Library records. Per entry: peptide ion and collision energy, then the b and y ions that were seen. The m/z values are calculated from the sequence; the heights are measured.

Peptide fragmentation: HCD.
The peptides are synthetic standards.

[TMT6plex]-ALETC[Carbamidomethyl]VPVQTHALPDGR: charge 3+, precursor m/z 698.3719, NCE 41
[232.140, 100] [y2]
[804.412, 74] [b5]
[543.334, 59] [b3]
[644.382, 42] [b4]
[903.481, 37] [b6]
[414.291, 30] [b2]
[628.341, 29] [y6]
[444.220, 26] [y4]
[301.207, 24] [b1]
[765.400, 17] [y7]
[557.304, 16] [y5]
[866.448, 16] [y8]
[1190.628, 16] [y11]
[175.119, 13] [y1]
[994.506, 10] [y9]
[1093.575, 6] [y10]
[383.204, 5] [y7²⁺]
[1099.602, 4] [b8]
[347.167, 3] [y3]
[1000.534, 2] [b7]
[1227.661, 2] [b9]
[733.387, 1] [b11²⁺]
[1328.708, 1] [b10]

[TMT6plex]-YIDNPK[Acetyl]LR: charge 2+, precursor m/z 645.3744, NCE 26
[621.345, 100] [b3]
[669.404, 91] [y5]
[175.119, 49] [y1]
[393.234, 29] [b1]
[735.387, 13] [b4]
[506.318, 11] [b2]
[555.361, 10] [y4]
[897.515, 5] [y7]
[288.203, 3] [y2]
[501.777, 2] [b6²⁺]
[1002.546, 2] [b6]

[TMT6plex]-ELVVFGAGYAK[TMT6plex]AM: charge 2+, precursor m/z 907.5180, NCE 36
[571.365, 100] [b3]
[472.297, 85] [b2]
[359.213, 69] [b1]
[670.434, 61] [b4]
[997.534, 33] [y8]
[1144.602, 32] [y9]
[649.390, 26] [y4]
[797.474, 24] [b11²⁺]
[578.353, 23] [y3]
[817.502, 23] [b5]
[869.475, 21] [y6]
[1243.671, 20] [y10]
[874.524, 13] [b6]
[832.992, 12] [b12²⁺]
[945.561, 12] [b7]
[1002.582, 10] [b8]
[940.512, 9] [y7]
[812.454, 7] [y5]
[1165.646, 6] [b9]
[1342.739, 6] [y11]
[1236.683, 5] [b10]
[1455.823, 4] [y12]

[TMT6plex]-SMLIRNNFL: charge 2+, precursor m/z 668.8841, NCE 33
[603.337, 100] [b8²⁺]
[561.327, 72] [b3]
[674.411, 72] [b4]
[415.760, 58] [b5²⁺]
[529.803, 45] [b7²⁺]
[317.202, 38] [b1]
[448.243, 30] [b2]
[1020.566, 23] [y8]
[279.170, 21] [y2]
[472.781, 20] [b6²⁺]
[776.441, 17] [y6]
[889.525, 15] [y7]
[663.357, 13] [y5]
[132.102, 8] [y1]

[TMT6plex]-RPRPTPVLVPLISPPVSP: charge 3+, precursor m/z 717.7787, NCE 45
[623.403, 100] [b9²⁺]
[573.869, 90] [b8²⁺]
[116.071, 78] [y1]
[203.103, 64] [y2]
[728.472, 64] [b11²⁺]
[671.930, 46] [b10²⁺]
[517.327, 37] [b7²⁺]
[496.277, 30] [y5]
[386.271, 15] [b1]
[399.224, 14] [y4]
[785.014, 10] [b12²⁺]
[1245.799, 6] [b9]
[828.530, 5] [b13²⁺]
[1146.731, 5] [b8]
[639.425, 4] [b3]
[302.171, 2] [y3]
[467.793, 2] [b6²⁺]
[1033.647, 2] [b7]
[1455.936, 2] [b11]
[877.056, 1] [b14²⁺]

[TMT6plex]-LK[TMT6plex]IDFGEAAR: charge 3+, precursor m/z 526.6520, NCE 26
[464.815, 100] [b4²⁺]
[650.326, 52] [y6]
[631.381, 46] [b7²⁺]
[702.419, 32] [b9²⁺]
[666.900, 29] [b8²⁺]
[175.119, 23] [y1]
[317.193, 21] [y3]
[618.351, 13] [y9²⁺]
[350.760, 9] [b2²⁺]
[407.302, 6] [b3²⁺]
[538.349, 6] [b5²⁺]
[566.860, 6] [b6²⁺]
[343.254, 5] [b1]
[765.353, 5] [y7]
[878.437, 4] [y8]

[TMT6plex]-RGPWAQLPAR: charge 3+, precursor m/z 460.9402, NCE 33
[463.264, 100] [b6²⁺]
[519.806, 82] [b7²⁺]
[175.119, 64] [y1]
[343.209, 55] [y3]
[456.293, 36] [y4]
[603.851, 36] [b9²⁺]
[584.352, 27] [y5]
[655.389, 27] [y6]
[568.332, 18] [b8²⁺]
[222.150, 9] [b2²⁺]
[363.716, 9] [b4²⁺]
[399.235, 9] [b5²⁺]

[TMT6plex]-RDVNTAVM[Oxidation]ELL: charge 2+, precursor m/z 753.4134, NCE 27
[687.866, 100] [b10²⁺]
[631.324, 84] [b9²⁺]
[566.803, 17] [b8²⁺]
[493.285, 15] [b7²⁺]
[985.563, 9] [b7]
[501.298, 7] [b2]
[245.186, 5] [y2]
[521.264, 4] [y4]
[886.494, 4] [b6]
[443.751, 3] [b6²⁺]
[600.367, 3] [b3]
[714.410, 3] [b4]
[1261.641, 3] [b9]
[132.102, 2] [y1]
[374.229, 2] [y3]
[815.457, 2] [b5]
[1132.598, 2] [b8]
[386.271, 1] [b1]
[620.332, 1] [y5]